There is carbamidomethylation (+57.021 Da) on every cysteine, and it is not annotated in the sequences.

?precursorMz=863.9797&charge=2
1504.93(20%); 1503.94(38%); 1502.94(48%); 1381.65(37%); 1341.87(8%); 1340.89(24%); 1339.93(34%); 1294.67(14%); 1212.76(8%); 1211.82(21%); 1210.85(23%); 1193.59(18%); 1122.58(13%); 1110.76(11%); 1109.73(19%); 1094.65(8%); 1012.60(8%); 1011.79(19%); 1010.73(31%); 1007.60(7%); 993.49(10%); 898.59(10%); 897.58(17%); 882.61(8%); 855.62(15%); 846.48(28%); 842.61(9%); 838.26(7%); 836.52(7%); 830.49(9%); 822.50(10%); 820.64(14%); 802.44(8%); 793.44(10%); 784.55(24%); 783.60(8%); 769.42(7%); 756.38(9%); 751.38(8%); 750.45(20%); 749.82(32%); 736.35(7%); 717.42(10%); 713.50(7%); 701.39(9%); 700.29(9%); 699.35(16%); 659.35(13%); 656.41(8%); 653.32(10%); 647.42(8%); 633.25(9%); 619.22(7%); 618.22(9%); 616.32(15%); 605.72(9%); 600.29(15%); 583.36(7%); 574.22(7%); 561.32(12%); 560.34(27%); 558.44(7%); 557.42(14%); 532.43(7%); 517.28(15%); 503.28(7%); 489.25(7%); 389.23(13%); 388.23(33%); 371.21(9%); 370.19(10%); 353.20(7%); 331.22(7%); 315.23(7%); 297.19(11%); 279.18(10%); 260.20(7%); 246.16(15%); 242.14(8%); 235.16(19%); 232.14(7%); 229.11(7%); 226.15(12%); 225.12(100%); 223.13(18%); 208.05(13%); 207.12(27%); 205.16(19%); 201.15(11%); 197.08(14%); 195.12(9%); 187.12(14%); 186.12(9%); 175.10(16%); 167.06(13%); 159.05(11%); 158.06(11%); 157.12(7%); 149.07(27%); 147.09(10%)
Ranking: {"SHYETVLIARPEALK": "confident"}
Modified residues: none
Formula: C78H127N21O23
Theoretical neutral mass: 1725.9414 Da
Intensity explained: 45%
Bonds covered: 13 of 14
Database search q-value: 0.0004
Protein: Succinate dehydrogenase subunit (Tb05.29K2.650, Q57VW2)
Organism: Trypanosoma brucei
Measured neutral mass: 1725.945 Da
Residues the ladder does not order: P11-E12
What each peak is:
ion	m/z
y1	147.09
a2	197.08
b2-H2O	207.12
b2	225.12
y2	260.20
y3	331.22
b3-H2O	370.19
b3	388.23
a4	489.25
b4	517.28
y5	557.42
b5-H2O	600.29
b5	618.22
b6-H2O	699.35
b6-H2O 13C	700.29
y6	713.50
b6	717.42
y7	784.55
a7	802.44
y14^2+	820.64
b7	830.49
y8	897.58
y8 13C	898.59
y9	1010.73
y9 13C	1011.79
y10	1109.73
y10 13C	1110.76
y11	1210.85
y11 13C	1211.82
y12	1339.93
y12 13C	1340.89
y13	1502.94
y13 13C	1503.94

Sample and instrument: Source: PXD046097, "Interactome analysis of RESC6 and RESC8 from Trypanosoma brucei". The origin of the sample is Trypanosoma brucei. The sample: strain: procyclic form 29-13; material: mitochondrial extract; extract: streptavidin pulldown of biotinylated proteins; genotype: parental (no TurboID). The digest was prepared with trypsin. Data were collected with HCD fragmentation on Orbitrap Fusion Lumos. MS2 resolution: low (0.5 m/z tolerance).